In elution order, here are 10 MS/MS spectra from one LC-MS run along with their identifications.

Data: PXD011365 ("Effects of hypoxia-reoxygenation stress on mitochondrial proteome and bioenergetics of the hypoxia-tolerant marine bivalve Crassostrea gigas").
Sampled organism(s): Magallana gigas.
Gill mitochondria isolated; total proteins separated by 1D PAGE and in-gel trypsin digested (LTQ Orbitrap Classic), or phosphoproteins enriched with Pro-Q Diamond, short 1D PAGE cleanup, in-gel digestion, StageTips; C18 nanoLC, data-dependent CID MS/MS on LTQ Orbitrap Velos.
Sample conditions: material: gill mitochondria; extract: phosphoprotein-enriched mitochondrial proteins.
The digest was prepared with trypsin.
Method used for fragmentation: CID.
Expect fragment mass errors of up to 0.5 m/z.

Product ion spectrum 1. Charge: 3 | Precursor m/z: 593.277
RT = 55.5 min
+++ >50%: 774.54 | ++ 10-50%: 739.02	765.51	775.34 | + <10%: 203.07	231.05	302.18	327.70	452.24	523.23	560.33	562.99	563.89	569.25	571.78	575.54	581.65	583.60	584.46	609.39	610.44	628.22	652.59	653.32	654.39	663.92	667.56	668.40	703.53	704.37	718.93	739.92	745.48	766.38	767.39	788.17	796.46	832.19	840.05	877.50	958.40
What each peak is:
452.24 → y3 +YNR
523.23 → y4 +A
767.39 → y6 +DE
703.53 → y12^2
739.02 → y13^2 +A
774.54 → y14^2 +A
840.05 → y15^2 +M
231.05 → b2 +VM
663.92 → b13^2
765.51 → y14-H2O^2
203.07 → a2
Assignment: VMAATSAHELDEAYNR [0.99]

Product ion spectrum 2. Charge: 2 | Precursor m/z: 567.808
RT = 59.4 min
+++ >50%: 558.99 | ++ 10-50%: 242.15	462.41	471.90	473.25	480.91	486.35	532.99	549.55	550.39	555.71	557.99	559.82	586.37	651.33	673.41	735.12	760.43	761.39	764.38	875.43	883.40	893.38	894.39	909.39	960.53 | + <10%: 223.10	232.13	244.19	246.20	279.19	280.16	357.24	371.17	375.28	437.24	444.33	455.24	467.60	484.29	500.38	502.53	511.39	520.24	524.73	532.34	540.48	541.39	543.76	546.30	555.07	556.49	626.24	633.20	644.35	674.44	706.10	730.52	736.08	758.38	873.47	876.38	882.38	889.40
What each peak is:
246.20 → y2 +AR
473.25 → y4 +NI
586.37 → y5 +L
673.41 → y6 +S
760.43 → y7 +S
873.47 → y8 +L
437.24 → y8^2
480.91 → y9^2 +S
375.28 → b4
889.40 → b9
455.24 → y4-H2O
471.90 → y9-H2O^2
244.19 → b3-H2O
357.24 → b4-H2O
444.33 → b5-H2O
644.35 → b7-H2O
758.38 → b8-H2O
960.53 → y9 or b10
558.99 → precursor-H2O^2
674.44 → y6+i
761.39 → y7+i
Assignment: SSSLSSLNIAR [0.99]

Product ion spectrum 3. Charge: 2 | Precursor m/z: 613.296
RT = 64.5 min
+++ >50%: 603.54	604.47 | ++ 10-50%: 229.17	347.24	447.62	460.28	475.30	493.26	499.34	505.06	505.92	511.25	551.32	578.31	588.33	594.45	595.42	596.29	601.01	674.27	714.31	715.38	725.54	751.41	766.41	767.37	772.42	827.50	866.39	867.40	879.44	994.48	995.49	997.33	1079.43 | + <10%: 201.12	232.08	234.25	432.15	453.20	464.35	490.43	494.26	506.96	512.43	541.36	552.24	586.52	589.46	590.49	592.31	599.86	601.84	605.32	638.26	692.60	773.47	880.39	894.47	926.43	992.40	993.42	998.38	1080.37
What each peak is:
234.25 → y2 +SK
475.30 → y4 +QL
603.54 → y5 +Q
766.41 → y6 +Y
994.48 → y8 +DL
232.08 → b2 +C[Carbamidomethyl]A
460.28 → b4 +DL
751.41 → b6 +YQ
992.40 → b8 +QL
1079.43 → b9 +S
432.15 → a4
347.24 → y3 or b3
879.44 → b7 or y7
604.47 → precursor-H2O^2
767.37 → y6+i
993.42 → b8+i
995.49 → y8+i
1080.37 → b9+i
Assignment: C[Carbamidomethyl]ADLYQQLSK [0.99]

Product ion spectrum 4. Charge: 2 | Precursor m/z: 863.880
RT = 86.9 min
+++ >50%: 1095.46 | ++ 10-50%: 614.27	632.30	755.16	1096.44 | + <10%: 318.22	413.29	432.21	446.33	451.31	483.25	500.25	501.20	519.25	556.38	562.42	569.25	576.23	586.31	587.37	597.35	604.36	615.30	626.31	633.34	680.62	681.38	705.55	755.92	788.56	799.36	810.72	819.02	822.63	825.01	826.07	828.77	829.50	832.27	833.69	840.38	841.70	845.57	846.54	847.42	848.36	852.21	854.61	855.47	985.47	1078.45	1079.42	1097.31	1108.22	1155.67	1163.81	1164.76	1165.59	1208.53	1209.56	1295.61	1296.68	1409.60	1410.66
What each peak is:
626.31 → y5
755.16 → y6 +E
1095.46 → y9 +PEN
1208.53 → y10 +L
1295.61 → y11 +S
1409.60 → y12 +N
432.21 → b3 +MWN
519.25 → b4 +S
632.30 → b5 +L
1078.45 → y9-NH3
614.27 → b5-H2O
604.36 → a5
633.34 → b5+i
1079.42 → y9-NH3+i
1096.44 → y9+i
1209.56 → y10+i
1296.68 → y11+i
1410.66 → y12+i
Assignment: MWNSLPENEANMYK [0.90]

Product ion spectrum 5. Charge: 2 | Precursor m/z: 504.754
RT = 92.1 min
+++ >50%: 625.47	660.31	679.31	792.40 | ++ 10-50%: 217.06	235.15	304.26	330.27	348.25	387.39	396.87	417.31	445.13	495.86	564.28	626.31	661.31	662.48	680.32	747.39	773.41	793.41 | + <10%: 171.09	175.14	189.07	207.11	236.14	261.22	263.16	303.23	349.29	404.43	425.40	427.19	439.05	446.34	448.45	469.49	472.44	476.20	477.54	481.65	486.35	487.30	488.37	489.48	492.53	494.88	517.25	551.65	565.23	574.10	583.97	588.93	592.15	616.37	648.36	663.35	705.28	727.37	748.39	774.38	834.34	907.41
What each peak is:
175.14 → y1 +R
304.26 → y2 +E
417.31 → y3 +L
564.28 → y4 +F
679.31 → y5 +D
792.40 → y6 +I
396.87 → y6^2
907.41 → y7 +D
217.06 → b2 +TD
330.27 → b3 +I
445.13 → b4 +D
592.15 → b5 +F
705.28 → b6 +L
834.34 → b7 +E
427.19 → b4-H2O
189.07 → a2
495.86 → precursor-H2O^2
565.23 → y4+i
680.32 → y5+i
793.41 → y6+i
Assignment: TDIDFLER [0.99]

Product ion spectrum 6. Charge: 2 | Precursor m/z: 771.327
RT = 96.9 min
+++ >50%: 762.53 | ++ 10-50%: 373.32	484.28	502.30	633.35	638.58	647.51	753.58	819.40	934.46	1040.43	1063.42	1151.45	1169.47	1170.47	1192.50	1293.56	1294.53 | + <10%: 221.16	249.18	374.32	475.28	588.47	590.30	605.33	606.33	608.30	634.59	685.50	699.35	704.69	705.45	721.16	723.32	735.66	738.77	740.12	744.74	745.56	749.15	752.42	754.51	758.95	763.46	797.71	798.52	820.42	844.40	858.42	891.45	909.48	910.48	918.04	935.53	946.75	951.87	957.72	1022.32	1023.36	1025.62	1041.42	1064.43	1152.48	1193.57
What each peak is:
373.32 → y3 +PEK
502.30 → y4 +E
633.35 → y5 +M
819.40 → y6 +W
934.46 → y7 +D
1063.42 → y8 +E
1192.50 → y9 +E
1293.56 → y10 +T
647.51 → y10^2
249.18 → b2 +TF
608.30 → b5 +TEE
723.32 → b6 +D
909.48 → b7 +W
1040.43 → b8 +M
1169.47 → b9 +E
484.28 → y4-H2O
590.30 → b5-H2O
891.45 → b7-H2O
1022.32 → b8-H2O
1151.45 → b9-H2O
221.16 → a2
762.53 → precursor-H2O^2
374.32 → y3+i
820.42 → y6+i
935.53 → y7+i
1023.36 → b8-H2O+i
1041.42 → b8+i
1064.43 → y8+i
1152.48 → b9-H2O+i
1170.47 → b9+i
1193.57 → y9+i
1294.53 → y10+i
Assignment: TFTEEDWMEPEK [0.99]

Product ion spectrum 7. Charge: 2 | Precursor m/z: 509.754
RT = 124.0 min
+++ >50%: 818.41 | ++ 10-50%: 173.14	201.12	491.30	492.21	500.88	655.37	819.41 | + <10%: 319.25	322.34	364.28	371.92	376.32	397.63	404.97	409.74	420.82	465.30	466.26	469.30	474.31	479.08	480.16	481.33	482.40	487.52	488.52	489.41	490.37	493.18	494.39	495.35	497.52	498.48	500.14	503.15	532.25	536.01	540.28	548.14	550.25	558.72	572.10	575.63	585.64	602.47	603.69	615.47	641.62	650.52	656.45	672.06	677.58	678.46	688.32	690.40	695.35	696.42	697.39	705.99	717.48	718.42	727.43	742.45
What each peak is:
322.34 → y2 +FR
469.30 → y3 +F
540.28 → y4 +A
655.37 → y5 +D
818.41 → y6 +Y
409.74 → y6^2
201.12 → b2 +SI
364.28 → b3 +Y
550.25 → b5 +DA
697.39 → b6 +F
532.25 → b5-H2O
173.14 → a2
500.88 → precursor-H2O^2
656.45 → y5+i
819.41 → y6+i
Assignment: SIYDAFFR [0.99]

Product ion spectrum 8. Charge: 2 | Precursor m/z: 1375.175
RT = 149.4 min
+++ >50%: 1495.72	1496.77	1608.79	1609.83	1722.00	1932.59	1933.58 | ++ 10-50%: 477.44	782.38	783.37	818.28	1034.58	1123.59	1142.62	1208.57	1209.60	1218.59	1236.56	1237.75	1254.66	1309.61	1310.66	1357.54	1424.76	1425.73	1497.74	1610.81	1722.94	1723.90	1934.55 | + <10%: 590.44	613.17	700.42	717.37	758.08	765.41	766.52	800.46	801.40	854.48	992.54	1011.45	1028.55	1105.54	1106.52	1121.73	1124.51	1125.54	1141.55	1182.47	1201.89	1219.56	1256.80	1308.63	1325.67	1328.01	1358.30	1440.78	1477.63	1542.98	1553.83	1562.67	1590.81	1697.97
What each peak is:
477.44 → y4
590.44 → y5 +L
1034.58 → y9
1121.73 → y10 +S
1208.57 → y11 +S
1309.61 → y12 +T
1424.76 → y13 +D
1495.72 → y14 +A
1608.79 → y15 +I
1722.00 → y16 +I
1125.54 → y21^2
717.37 → b7
818.28 → b8 +T
1028.55 → b10 +PI
1141.55 → b11 +I
1254.66 → b12 +I
1325.67 → b13 +A
1440.78 → b14 +D
1477.63 → y14-H2O
1590.81 → y15-H2O
613.17 → b6-NH3
700.42 → b7-NH3
800.46 → b8-H2O
1011.45 → b10-NH3
1123.59 → b11-H2O
1236.56 → b12-H2O
1308.63 → b13-NH3
1697.97 → b17-H2O
1209.60 → y11+i
1310.66 → y12+i
1425.73 → y13+i
1496.77 → y14+i
1609.83 → y15+i
1722.94 → y16+i
Assignment: TGNDLESTPIIIADTSSDESLLQMAK [0.99]

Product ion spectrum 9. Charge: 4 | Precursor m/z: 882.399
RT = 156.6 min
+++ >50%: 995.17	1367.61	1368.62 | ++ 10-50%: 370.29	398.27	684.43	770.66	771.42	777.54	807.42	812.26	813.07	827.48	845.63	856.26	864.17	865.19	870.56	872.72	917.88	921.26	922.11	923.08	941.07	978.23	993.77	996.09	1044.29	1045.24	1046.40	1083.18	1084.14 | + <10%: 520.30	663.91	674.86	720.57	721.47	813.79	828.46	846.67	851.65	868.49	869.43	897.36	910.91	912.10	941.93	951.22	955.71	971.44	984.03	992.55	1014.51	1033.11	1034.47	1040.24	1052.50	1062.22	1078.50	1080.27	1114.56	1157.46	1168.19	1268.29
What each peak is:
827.48 → y15^2
921.26 → y17^2 +GM
995.17 → y18^2 +F
1080.27 → y20^2 +AV
812.26 → y22^3 +DC[Carbamidomethyl]
1268.29 → y23^2 +T
984.03 → y27^3
777.54 → b7
992.55 → b9 +SQ
993.77 → b18^2
Assignment: FMLGEQASQTDC[Carbamidomethyl]AVFGMLSQIHWHSFGGAGEK [0.90]

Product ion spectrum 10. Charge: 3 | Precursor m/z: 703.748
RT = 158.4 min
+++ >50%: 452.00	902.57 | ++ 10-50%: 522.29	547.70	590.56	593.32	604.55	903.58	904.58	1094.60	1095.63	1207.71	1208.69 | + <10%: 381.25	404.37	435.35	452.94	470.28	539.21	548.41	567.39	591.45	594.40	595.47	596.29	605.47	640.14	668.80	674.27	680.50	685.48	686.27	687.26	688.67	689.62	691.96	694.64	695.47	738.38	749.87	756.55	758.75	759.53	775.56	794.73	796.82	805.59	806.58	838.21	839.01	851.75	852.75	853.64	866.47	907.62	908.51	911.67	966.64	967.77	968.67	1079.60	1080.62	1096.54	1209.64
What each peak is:
435.35 → y3 +FLR
522.29 → y4 +S
593.32 → y5 +A
805.59 → y7 +VL
902.57 → y8 +P
452.00 → y8^2
470.28 → b4
567.39 → b5 +P
680.50 → b6 +I
1094.60 → b10
547.70 → b10^2
1207.71 → b11 +I
604.55 → b11^2
794.73 → b15^2
911.67 → b17^2 +SF
775.56 → b7-H2O
594.40 → y5+i
903.58 → y8+i
1095.63 → b10+i
1208.69 → b11+i
Assignment: IDLKPILDEGIPVLASFLR [0.99]